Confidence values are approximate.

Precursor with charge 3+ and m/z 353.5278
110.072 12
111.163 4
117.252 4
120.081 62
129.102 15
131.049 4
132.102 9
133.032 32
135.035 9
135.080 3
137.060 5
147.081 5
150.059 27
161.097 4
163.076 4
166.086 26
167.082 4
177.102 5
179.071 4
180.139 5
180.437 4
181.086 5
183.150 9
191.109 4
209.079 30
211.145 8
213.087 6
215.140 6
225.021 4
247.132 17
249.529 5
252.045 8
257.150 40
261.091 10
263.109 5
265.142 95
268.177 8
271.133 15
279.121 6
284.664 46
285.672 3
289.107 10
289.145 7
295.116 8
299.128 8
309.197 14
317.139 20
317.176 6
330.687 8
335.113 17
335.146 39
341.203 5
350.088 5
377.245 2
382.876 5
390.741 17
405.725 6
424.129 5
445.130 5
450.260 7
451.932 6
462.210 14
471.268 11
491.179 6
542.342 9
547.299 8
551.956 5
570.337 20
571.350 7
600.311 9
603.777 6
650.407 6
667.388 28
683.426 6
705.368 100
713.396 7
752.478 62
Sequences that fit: {"KARDVPLEM": "90%"}
Modified residues: none
Chemical formula: C45H79N13O14S
Theoretical neutral mass: 1057.5590 Da
Precursor error: +2.4 ppm
Bond coverage: 5 of 8
Protein's organism: Homo sapiens
Residues the ladder does not order: K1-D4
Ion assignments: y1 150.059, y2-H2O 261.091, b5^2 285.672, b7^2 390.741, b4 471.268, a5 542.342, b5 570.337, b6 667.388

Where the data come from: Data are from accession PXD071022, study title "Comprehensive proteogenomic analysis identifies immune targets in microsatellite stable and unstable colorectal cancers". The sample was taken from Homo sapiens. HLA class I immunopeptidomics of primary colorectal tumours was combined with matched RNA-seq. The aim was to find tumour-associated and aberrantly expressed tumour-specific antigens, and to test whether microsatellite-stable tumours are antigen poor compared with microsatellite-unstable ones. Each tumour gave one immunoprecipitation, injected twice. Prep note: protease digestion skipped. Mass spectrometer used: Orbitrap Ascend.